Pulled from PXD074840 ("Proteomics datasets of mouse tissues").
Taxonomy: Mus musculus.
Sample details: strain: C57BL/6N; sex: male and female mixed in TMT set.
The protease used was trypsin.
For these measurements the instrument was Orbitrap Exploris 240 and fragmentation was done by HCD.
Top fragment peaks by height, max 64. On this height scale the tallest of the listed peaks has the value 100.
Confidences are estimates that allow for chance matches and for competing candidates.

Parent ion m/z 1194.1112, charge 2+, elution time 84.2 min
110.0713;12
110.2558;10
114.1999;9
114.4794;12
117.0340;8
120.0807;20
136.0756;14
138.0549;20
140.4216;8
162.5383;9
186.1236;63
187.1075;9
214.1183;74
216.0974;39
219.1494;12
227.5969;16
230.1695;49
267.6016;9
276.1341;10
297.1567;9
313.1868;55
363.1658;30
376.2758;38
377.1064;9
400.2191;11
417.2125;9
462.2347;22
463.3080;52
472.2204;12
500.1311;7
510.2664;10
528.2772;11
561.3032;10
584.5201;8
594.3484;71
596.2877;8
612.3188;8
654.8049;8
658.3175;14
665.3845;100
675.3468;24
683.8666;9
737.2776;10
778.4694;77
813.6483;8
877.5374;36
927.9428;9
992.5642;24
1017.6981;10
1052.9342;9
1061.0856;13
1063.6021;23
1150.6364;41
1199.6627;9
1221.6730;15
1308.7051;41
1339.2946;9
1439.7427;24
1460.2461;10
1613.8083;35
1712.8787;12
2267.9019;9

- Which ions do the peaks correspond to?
  * 376.2758 = y(1) +K[TMT6plex]
* 463.3080 = y(2) +S
* 594.3484 = y(3) +M
* 665.3845 = y(4) +A
* 778.4694 = y(5) +L
* 877.5374 = y(6) +V
* 992.5642 = y(7) +D
* 1063.6021 = y(8) +A
* 1150.6364 = y(9) +S
* 1221.6730 = y(10) +A
* 1308.7051 = y(11) +S
* 1439.7427 = y(12) +M
* 1613.8083 = y(14) +SS
* 1712.8787 = y(15) +V
* 214.1183 = b(2) +NV
* 313.1868 = b(3) +V
* 400.2191 = b(4) +S
* 528.2772 = b(5) +Q
* 675.3468 = b(6) +F
* 510.2664 = b(5)-H2O
* 658.3175 = b(6)-NH3
* 186.1236 = a(2)
* 187.1075 = int VS
* 216.0974 = int SQ
* 276.1341 = int QF
* 363.1658 = int SQF
* 462.2347 = int VSQF
* 120.0807 = immonium F
* 230.1695 = cleaved tag

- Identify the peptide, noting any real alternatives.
  NVVSQFVSSMSASADVLAMSK[TMT6plex]
Conf.: 0.99
Next best: none

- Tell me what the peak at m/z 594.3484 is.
  You are looking at y(3) at m/z 594.3484, which corresponds to the last 3 residues (MSK), charge 1+.

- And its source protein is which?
  Cytochrome b-c1 complex subunit Rieske, mitochondrial (Uqcrfs1, Q9CR68), residues 131 to 151.